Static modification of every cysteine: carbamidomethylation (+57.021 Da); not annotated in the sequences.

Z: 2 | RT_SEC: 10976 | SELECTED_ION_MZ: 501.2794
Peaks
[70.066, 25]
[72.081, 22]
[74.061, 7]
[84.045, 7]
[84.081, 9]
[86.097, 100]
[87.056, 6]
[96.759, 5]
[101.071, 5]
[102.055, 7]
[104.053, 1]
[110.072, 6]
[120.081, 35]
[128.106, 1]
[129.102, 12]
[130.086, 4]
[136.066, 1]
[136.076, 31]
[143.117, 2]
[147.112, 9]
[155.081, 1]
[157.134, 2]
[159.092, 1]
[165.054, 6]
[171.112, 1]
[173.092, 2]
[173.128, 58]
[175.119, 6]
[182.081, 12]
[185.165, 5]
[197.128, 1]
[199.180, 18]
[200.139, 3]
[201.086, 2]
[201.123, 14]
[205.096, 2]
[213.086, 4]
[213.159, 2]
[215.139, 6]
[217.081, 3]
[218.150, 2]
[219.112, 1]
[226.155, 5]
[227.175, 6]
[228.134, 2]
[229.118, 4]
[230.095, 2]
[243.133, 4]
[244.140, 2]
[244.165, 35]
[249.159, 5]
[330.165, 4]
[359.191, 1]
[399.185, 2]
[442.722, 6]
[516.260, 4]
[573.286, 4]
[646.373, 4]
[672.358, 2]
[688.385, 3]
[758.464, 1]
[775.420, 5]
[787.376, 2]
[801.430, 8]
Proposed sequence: SITDIIDPK
Est. probability: 98%
PTMs: none
Monoisotopic mass: 1000.5441 Da
Explained intensity: 60%
Cleavages seen: 4 of 8
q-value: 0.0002
Precursor neutral mass: 1000.544 Da
Stretches of unproven order: S1-I2, T3-I6
Assignments: 86.097 -> imm L/I; 173.128 -> a2; 244.165 -> y2; 70.066 -> imm P; 199.180 -> II-CO internal; 201.123 -> b2; 129.102 -> y1-H2O; 147.112 -> y1; 84.081 -> imm K-NH3; 801.430 -> y7; 74.061 -> imm T; 215.139 -> IT internal; 227.175 -> II internal; 226.155 -> y2-H2O; 229.118 -> DI internal; 330.165 -> ITD internal; 213.086 -> DP internal; 130.086 -> y1-NH3; 217.081 -> TD internal; 399.185 -> b4-H2O; 359.191 -> y3; 197.128 -> IT-H2O internal

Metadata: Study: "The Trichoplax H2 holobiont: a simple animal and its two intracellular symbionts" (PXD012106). The sample material stems from Trichoplax sp. H2. Experimental condition: material: whole animals. Proteolysis: trypsin. The fragmentation method was HCD, and the measurements were made on Q Exactive.